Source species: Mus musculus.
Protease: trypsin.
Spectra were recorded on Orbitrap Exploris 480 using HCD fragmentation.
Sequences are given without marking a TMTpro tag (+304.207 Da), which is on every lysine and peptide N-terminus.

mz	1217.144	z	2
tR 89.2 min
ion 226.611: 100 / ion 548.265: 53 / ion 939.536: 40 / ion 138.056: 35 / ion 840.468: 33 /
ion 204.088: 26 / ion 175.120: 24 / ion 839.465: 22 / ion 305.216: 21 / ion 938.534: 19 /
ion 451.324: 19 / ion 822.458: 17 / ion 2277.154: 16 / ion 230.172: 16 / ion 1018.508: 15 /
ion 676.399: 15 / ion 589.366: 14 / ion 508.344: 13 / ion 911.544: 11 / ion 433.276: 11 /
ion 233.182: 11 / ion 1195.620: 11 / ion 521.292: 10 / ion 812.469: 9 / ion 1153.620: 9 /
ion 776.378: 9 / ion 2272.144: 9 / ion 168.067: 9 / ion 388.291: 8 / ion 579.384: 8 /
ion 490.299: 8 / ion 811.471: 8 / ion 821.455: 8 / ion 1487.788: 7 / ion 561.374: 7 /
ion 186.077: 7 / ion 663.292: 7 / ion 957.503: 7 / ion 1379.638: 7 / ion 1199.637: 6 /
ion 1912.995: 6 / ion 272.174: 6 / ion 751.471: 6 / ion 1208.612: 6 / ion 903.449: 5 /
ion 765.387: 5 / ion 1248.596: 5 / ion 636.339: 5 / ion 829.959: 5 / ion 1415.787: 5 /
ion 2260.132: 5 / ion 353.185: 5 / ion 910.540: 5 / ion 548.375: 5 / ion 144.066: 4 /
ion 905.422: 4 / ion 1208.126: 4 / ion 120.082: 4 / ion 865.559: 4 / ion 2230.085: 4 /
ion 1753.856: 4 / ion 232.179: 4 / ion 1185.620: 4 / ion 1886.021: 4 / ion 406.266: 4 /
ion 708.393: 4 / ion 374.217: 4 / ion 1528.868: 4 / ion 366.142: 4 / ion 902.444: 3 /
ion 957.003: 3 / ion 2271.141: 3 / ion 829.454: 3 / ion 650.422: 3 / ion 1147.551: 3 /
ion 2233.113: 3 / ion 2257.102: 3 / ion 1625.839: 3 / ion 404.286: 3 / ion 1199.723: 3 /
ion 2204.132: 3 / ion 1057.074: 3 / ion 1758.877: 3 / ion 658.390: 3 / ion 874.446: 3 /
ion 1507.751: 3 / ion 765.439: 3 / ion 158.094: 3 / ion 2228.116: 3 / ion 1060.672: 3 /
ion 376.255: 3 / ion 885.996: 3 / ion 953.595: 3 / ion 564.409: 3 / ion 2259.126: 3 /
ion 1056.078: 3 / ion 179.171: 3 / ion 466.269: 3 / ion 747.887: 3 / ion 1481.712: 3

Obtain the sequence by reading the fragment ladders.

The precursor ion at m/z 1217.144 carries charge 2+, so its neutral mass is 2432.273 Da.

y ladder (C-terminus first), start = water + proton (19.018):
y1 175.120: +156.102 = R
y? 548.265: +373.145 = a gap, not read here
y? 663.292: +115.027 = D
y? 776.378: +113.086 = L/I
y? 905.422: +129.044 = E
y? 1018.508: +113.086 = L/I
y? 1147.551: +129.043 = E
y? 1248.596: +101.045 = T
y? 1379.638: +131.042 = M
y? 1912.995: +533.357 = tentatively K(+304.21) + T, order unknown
From the end of the y ladder to the whole peptide (MH+): 520.29 = tentatively C + L/I, or D + T, or E + S, after taking off the terminal +304.21, order unknown

b-ion series, N-terminus onward, starting at 1.007 (a proton):
b1 406.266: +405.259 = T with the terminal +304.21
b2 521.292: +115.026 = D
b3 953.595: +432.303 = K(+304.21)
b? 1415.787: +462.192 = a gap, not read here
b? 1528.868: +113.081 = L/I
b? 1886.021: +357.153 = a gap, not read here

b 953.595 plus y 1379.638 differs from the neutral mass plus two protons by 101.06 = T

Combined: TDKTMTELELD[373.145]R. These steps give only the mass of each gap. Mass does not tell L from I, so L stands for either.

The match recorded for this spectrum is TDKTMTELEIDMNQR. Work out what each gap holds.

373.145: MNQ, 373.142 by calculation
Peptide mass: 2432.254 Da (calculated).

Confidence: near certain
Marked peaks:
* 158.09 = y1-NH3+
* 175.12 = y1+
* 305.22 = cleaved tag
* 406.27 = b1+
* 521.29 = b2+
* 548.27 = y4+
* 663.29 = y5+
* 708.39 = b7++
* 776.38 = y6+
* 829.45 = b9++
* 829.96 = b9++ iso1
* 886.00 = b10++
* 905.42 = y7+
* 953.60 = b3+
* 957.00 = y13++
* 957.50 = y13++ iso1
* 1018.51 = y8+
* 1147.55 = y9+
* 1208.13 = p-H2O++
* 1248.60 = y10+
* 1379.64 = y11+
* 1415.79 = b7+
* 1528.87 = b8+
* 1886.02 = b11+
* 1913.00 = y13+